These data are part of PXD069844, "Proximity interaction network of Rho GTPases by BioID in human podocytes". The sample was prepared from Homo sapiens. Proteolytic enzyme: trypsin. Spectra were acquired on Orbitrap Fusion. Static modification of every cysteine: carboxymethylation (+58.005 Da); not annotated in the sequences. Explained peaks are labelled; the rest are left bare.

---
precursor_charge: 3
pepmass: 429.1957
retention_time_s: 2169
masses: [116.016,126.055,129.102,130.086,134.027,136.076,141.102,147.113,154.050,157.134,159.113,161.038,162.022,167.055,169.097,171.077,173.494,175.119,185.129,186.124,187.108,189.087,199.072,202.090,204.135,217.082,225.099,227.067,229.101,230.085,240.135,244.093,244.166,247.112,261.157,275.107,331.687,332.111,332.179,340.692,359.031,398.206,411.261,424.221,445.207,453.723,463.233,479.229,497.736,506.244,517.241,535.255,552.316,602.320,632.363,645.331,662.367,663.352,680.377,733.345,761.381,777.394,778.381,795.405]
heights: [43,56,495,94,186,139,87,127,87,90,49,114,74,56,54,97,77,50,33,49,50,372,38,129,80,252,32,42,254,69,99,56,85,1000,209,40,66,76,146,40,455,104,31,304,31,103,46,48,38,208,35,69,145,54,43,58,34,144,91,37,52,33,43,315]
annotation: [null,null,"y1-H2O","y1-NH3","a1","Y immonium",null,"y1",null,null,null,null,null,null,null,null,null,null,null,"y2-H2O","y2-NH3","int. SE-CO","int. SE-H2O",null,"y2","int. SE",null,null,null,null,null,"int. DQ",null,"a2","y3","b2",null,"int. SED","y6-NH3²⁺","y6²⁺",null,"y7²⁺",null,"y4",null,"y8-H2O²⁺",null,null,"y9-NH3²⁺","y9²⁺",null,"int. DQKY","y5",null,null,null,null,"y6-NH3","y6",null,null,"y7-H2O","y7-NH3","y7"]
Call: CISEDQKYGGK - 99%
Mods: only the fixed ones | Share of listed intensity explained: 65% | From protein: Cell growth-regulating nucleolar protein (LYAR, Q9NX58) | Position in protein: 51-61 | Protein's organism: Homo sapiens | Observed mass: 1284.565 Da